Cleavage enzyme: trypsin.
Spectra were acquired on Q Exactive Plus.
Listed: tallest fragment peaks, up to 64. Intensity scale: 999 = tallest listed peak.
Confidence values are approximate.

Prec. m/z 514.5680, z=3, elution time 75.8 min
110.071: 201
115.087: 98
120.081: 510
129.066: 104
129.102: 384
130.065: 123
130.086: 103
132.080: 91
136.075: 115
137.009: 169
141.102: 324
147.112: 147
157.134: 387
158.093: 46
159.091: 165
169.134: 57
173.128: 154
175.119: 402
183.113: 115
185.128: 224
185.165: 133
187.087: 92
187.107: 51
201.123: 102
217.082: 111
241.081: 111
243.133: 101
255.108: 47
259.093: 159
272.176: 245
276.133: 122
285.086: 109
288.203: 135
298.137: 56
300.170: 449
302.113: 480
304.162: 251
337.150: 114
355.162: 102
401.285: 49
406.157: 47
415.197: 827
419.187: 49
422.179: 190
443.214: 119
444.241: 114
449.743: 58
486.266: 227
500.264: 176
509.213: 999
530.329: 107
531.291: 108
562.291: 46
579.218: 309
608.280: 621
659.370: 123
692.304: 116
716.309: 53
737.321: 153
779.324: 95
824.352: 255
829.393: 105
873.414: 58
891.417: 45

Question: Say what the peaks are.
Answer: 175.119: y1 +R; 422.179: y3 +SC(+57.02); 509.213: y4 +S; 255.108: y4^2; 608.280: y5 +V; 737.321: y6 +E; 824.352: y7 +S; 185.128: b2 +AL; 443.214: b4 +EE; 158.093: y1-NH3; 157.134: a2; 406.157: internal EEF; 120.081: Imm-F

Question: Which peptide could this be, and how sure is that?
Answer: ALEEFQSEVSSC(+57.02)R (0.99)

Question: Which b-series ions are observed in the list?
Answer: b2 and b4.

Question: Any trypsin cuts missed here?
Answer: No site was missed.

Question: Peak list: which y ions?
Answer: y1, y3, y4, y5, y6 and y7.

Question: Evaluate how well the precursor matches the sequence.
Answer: Error -0.4 ppm vs. calculated m/z 514.5682.